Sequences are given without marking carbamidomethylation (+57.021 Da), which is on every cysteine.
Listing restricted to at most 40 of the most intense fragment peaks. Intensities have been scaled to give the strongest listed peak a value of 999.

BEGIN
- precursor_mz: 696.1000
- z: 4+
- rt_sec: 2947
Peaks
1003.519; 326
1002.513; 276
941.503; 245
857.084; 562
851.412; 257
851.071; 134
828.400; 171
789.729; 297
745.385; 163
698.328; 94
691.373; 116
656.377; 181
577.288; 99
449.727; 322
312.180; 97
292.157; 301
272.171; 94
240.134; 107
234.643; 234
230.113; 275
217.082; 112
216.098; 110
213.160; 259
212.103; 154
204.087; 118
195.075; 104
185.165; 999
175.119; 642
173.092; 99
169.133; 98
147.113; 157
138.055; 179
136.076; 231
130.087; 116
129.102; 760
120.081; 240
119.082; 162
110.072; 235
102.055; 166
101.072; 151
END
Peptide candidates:
  LVSDGNINSDRIQEKVDSIDDRHR: fairly high, 90%
PTMs: none
Elemental formula: C113H189N39O43
Calculated monoisotopic mass: 2780.3801 Da
Matched intensity: 47%
Bonds covered: 8 of 23
Protein's organism: Homo sapiens
Order taken from the database: L1-V2, S3-D4, G5-D17, S18-I19
Ions assigned:
* 101.072 = immonium Q
* 102.055 = immonium E
* 110.072 = immonium H
* 175.119 = y1
* 185.165 = a2
* 213.160 = b2
* 234.643 = y3^2
* 292.157 = y4^2
* 312.180 = y2
* 449.727 = y7^2
* 577.288 = b11-H2O^2
* 698.328 = y5
* 789.729 = y20^3
* 857.084 = y22^3

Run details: Sample: Homo sapiens. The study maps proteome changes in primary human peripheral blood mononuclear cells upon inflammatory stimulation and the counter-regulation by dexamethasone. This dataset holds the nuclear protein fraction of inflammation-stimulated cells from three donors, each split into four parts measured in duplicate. Sample details: material: peripheral blood mononuclear cells; treatment: inflammatory stimulation; extract: nuclear proteins; method: Q Exactive LC-MS/MS. Cleavage enzyme: trypsin. The experiment used HCD for fragmentation.